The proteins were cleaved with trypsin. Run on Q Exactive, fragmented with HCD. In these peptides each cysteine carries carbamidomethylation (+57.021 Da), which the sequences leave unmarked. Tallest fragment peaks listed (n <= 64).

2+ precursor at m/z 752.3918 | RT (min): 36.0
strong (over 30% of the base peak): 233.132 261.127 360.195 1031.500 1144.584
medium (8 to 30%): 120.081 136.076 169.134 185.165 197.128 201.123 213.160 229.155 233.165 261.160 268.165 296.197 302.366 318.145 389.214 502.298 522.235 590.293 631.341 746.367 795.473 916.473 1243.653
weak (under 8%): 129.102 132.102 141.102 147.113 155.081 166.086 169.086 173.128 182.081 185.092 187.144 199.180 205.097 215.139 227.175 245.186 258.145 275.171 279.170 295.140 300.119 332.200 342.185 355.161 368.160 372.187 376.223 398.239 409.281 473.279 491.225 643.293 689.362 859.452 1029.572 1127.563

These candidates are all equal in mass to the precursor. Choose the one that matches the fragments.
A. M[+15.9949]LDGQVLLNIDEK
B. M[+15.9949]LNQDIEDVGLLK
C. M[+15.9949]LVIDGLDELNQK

The answer is C. Looking at matched b and y ions, we get 3 for A, 3 for B and 14 for C.

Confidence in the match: near certain, 99%
Annotation:
y1-H2O 129.102
y1 147.113
internal LV-CO 185.165
b2-CH4SO 197.128
internal LV 213.160
a2 233.132
y2-NH3 258.145
b2 261.127
y2 275.171
b3-CH4SO 296.197
a3 332.200
b3-H2O 342.185
b3 360.195
y3-NH3 372.187
y3 389.214
b4-CH4SO 409.281
b4 473.279
y4 502.298
y5 631.341
y6 746.367
y7 859.452
y8 916.473
y9 1031.500
y10-NH3 1127.563
y10 1144.584
y11 1243.653